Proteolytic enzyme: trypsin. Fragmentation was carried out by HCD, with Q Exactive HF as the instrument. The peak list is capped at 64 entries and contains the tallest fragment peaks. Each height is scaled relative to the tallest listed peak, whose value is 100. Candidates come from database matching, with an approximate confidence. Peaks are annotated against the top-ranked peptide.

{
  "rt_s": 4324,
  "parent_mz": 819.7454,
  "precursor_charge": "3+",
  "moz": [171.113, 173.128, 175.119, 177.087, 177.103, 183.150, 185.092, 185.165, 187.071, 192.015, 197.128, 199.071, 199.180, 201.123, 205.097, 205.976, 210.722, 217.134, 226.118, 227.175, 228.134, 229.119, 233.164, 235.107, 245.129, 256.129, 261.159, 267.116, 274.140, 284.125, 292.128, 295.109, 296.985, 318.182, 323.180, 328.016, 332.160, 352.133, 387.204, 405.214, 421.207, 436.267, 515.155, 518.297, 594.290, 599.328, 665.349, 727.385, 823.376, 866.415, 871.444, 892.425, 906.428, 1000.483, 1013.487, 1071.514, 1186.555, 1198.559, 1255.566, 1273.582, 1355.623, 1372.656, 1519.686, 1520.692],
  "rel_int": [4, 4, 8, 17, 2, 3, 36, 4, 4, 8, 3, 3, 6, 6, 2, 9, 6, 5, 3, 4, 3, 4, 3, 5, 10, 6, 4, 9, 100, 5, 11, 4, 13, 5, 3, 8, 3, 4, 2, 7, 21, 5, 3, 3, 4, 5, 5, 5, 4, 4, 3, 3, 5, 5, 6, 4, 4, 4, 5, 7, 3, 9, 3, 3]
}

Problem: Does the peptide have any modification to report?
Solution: Negative.

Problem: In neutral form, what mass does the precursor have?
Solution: The calculation (m/z − 1.00728) × 3 returns 2456.214 Da.

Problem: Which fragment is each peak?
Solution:
ion	m/z
y3	274.140
internal PS	185.092
y4	421.207
y2	177.087
internal YQ	292.128
internal FP	245.129
b13	1372.656
internal IYQ	405.214
b12	1273.582
y3-H2O	256.129
internal LI-CO	199.180
internal FP-CO	217.134
b6	727.385
b5	599.328
internal FS	235.107
b12-H2O	1255.566
internal GFL	318.182
b9	1000.483
b4	436.267
b16-H2O²⁺	823.376
b11	1186.555
internal LI	227.175
b10	1071.514
internal FL	261.159
internal AD	187.071
b13-NH3	1355.623
internal FPS	332.160
b8	871.444
internal FL-CO	233.164
b3	323.180
internal GF-CO	177.103
internal GF	205.097

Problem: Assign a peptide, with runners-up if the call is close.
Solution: KGHIYQGSEADSVFSGFLIFPSA [0.90]

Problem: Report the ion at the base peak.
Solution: The ion y3 gives the peak at m/z 274.140; it corresponds to the last 3 residues (PSA), charge 1+.

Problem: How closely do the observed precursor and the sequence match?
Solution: Theoretical m/z = 819.7410, thus error = +5.3 ppm.